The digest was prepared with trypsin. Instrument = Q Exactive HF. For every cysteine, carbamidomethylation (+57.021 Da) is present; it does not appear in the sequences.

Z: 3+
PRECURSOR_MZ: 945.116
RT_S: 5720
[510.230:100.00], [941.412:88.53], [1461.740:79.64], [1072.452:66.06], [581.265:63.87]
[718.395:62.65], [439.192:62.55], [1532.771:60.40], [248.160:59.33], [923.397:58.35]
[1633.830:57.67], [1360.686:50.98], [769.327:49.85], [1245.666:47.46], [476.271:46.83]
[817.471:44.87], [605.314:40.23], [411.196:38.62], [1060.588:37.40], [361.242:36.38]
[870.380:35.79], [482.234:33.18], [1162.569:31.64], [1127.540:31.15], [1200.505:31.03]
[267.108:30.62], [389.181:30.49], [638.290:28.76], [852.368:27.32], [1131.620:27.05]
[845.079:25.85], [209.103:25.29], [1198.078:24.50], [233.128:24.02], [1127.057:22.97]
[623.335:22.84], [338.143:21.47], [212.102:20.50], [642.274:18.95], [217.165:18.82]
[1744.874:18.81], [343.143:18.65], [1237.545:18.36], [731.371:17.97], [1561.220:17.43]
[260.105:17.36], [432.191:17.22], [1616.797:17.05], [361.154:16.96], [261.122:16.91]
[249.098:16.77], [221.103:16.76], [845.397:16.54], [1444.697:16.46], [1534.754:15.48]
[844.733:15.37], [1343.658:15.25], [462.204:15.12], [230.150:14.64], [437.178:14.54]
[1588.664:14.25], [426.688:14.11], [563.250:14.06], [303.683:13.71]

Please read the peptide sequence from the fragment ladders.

Precursor m/z 945.116, charge 3+, neutral mass 2832.326 Da.

Beginning at water plus a proton (19.018), read the y ions from the C-terminus:
y2 248.160: +229.142 = a gap that fits K + T (order open)
y3 361.242: +113.082 = L/I
y4 476.271: +115.029 = D
y5 605.314: +129.043 = E
y6 718.395: +113.081 = L/I
y7 817.471: +99.076 = V
y9 1060.588: +243.117 = a gap that fits D + K, or G + W, or R + S (order open)
y10 1131.620: +71.032 = A
y11 1245.666: +114.046 = N
y12 1360.686: +115.020 = D
y13 1461.740: +101.054 = T
y14 1532.771: +71.031 = A
y15 1633.830: +101.059 = T
Spacing between the final y ion and MH+: 1199.50 = an open gap

Here is the b series, read from the N-terminus and starting from a proton (1.007):
b 439.192: +438.185 = an open gap
b 510.230: +71.038 = A
b 581.265: +71.035 = A
b 638.290: +57.025 = G
b 769.327: +131.037 = M
b 870.380: +101.053 = T
b 941.412: +71.032 = A
b 1072.452: +131.040 = M
b 1200.505: +128.053 = Q
b 1588.664: +388.159 = an open gap

What the steps support is [438.185]AAGMTAMQTATDNA[243.117]VLEDL[229.142]; they leave the rest open. I and L are not distinguished.

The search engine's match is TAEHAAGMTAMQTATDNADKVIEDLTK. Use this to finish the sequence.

Gap 438.185 -> TAEH (438.186)
Gap 243.117 -> DK (243.122)
Gap 229.142 -> TK (229.143)
Total: 2832.327 Da calculated, 2832.326 Da from the precursor.

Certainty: confident
Fragment matches: [(209.103, "int. HA"), (230.150, "y2-H2O"), (248.160, "y2"), (249.098, "int. EH-H2O"), (260.105, "int. MQ"), (267.108, "int. EH"), (338.143, "int. AEH"), (343.143, "int. MQT-H2O"), (361.154, "int. MQT"), (361.242, "y3"), (411.196, "a4"), (426.688, "b9-H2O^2"), (432.191, "int. TAMQ"), (439.192, "b4"), (462.204, "b10-H2O^2"), (476.271, "y4"), (482.234, "a5"), (510.230, "b5"), (563.250, "b6-H2O"), (581.265, "b6"), (605.314, "y5"), (623.335, "y11^2"), (638.290, "b7"), (642.274, "b13-H2O^2"), (718.395, "y6"), (731.371, "y13^2"), (769.327, "b8"), (817.471, "y7"), (844.733, "y24^3"), (852.368, "b9-H2O"), (870.380, "b9"), (923.397, "b10-H2O"), (941.412, "b10"), (1060.588, "y9"), (1072.452, "b11"), (1131.620, "y10"), (1162.569, "y22^2"), (1198.078, "y23^2"), (1200.505, "b12"), (1245.666, "y11"), (1343.658, "y12-NH3"), (1360.686, "y12"), (1444.697, "y13-NH3"), (1461.740, "y13"), (1532.771, "y14"), (1588.664, "b16"), (1616.797, "y15-NH3"), (1633.830, "y15"), (1744.874, "y16-NH3")]